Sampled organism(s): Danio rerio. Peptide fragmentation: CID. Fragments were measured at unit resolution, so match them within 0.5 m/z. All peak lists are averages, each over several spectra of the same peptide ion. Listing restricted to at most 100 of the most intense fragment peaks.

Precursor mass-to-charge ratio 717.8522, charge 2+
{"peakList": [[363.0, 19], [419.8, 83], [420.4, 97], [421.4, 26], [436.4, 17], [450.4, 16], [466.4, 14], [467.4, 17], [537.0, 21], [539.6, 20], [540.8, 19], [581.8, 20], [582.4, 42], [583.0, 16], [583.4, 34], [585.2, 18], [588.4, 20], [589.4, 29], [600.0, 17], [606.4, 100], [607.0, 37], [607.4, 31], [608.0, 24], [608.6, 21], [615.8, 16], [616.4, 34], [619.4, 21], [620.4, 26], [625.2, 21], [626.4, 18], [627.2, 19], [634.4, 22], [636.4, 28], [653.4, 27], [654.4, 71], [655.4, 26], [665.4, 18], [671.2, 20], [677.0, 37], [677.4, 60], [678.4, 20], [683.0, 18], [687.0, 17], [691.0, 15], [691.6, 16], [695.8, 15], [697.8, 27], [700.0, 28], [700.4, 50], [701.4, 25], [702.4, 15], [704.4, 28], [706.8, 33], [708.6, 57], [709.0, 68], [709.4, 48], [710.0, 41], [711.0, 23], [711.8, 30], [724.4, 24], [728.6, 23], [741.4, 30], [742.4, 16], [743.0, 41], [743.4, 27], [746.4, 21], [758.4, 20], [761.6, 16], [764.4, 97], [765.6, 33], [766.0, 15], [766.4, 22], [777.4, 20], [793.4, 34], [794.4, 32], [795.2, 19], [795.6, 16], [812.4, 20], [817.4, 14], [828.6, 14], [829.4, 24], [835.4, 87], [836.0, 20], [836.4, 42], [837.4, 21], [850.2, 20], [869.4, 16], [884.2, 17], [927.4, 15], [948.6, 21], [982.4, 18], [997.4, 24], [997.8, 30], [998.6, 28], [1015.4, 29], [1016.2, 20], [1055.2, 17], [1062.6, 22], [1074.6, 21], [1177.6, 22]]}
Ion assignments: [(420.4, "y4"), (606.4, "y5 +W"), (677.4, "y6 +A"), (764.4, "y7 +S"), (835.4, "y8 +A"), (948.6, "y9 +L"), (1062.6, "y10 +N"), (1177.6, "y11 +D"), (758.4, "b8"), (829.4, "b9 +A"), (1015.4, "b10 +W"), (582.4, "b6-18"), (653.4, "b7-18"), (741.4, "b8-17"), (812.4, "b9-17"), (589.4, "y11^2 or y5-17"), (709.0, "prec-18^2"), (421.4, "y4 isotope"), (678.4, "y6 isotope"), (742.4, "b8-17 isotope"), (765.6, "y7 isotope")]
Proposed peptides: {"SVADNLASAWGSTR": "99%"}
PTMs: none | Elemental formula: C60H95N19O22 | Monoisotopic mass: 1433.6899 Da | Explained intensity: 31% | Bond coverage: 8 of 13 | Residues whose order the peaks leave open: S1-A3, G11-R14